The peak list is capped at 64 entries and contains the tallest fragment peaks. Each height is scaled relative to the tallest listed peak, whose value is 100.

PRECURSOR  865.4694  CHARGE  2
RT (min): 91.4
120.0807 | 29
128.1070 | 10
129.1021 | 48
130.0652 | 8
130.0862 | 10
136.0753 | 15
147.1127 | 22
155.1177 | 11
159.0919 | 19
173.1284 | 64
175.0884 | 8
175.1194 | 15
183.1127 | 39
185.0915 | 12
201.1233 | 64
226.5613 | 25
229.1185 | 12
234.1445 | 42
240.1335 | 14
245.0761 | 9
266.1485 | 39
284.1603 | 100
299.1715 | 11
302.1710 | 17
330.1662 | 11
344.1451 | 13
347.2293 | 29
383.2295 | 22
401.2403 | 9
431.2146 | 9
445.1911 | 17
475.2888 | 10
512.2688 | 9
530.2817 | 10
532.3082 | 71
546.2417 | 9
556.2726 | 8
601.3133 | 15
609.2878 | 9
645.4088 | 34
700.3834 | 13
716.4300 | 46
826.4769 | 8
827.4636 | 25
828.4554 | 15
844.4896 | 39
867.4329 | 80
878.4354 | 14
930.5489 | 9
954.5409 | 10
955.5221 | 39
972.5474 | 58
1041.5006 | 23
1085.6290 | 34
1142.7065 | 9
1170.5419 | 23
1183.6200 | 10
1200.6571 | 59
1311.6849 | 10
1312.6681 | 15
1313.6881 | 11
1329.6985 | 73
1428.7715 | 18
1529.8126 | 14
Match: VTTVEDIQQALGQLSK
Match confidence: high
Error: -0.9 ppm; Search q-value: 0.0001; Taxon: Fervidobacterium pennivorans; Stretches of unproven order: V1-T2, A10-L11
Marked peaks: {"y1": 147.1127, "y2": 234.1445, "y3": 347.2293, "y4": 475.2888, "y5": 532.3082, "y7": 716.4300, "y8": 844.4896, "y9": 972.5474, "y10": 1085.6290, "y11": 1200.6571, "y12": 1329.6985, "y13": 1428.7715, "y14": 1529.8126, "b2": 201.1233, "b3": 302.1710, "b4": 401.2403, "b5": 530.2817, "y1-H2O": 129.1021, "y1-NH3": 130.0862, "y8-H2O": 826.4769, "y8-NH3": 827.4636, "y9-H2O": 954.5409, "y9-NH3": 955.5221, "y12-H2O": 1311.6849, "y12-NH3": 1312.6681, "b2-H2O": 183.1127, "b3-H2O": 284.1603, "b4-H2O": 383.2295, "b5-H2O": 512.2688, "a2": 173.1284, "VE internal": 229.1185, "ED internal": 245.0761, "LGQ internal": 299.1715, "TVE internal": 330.1662, "VED internal": 344.1451, "TTVE internal": 431.2146, "TVED internal": 445.1911}

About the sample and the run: Taxon: Fervidobacterium pennivorans DSM 9078. Conditions of this sample: strain: DSM 9078; genome: CP003260. Proteins were digested with trypsin. The peptides were measured on Orbitrap Exploris 480.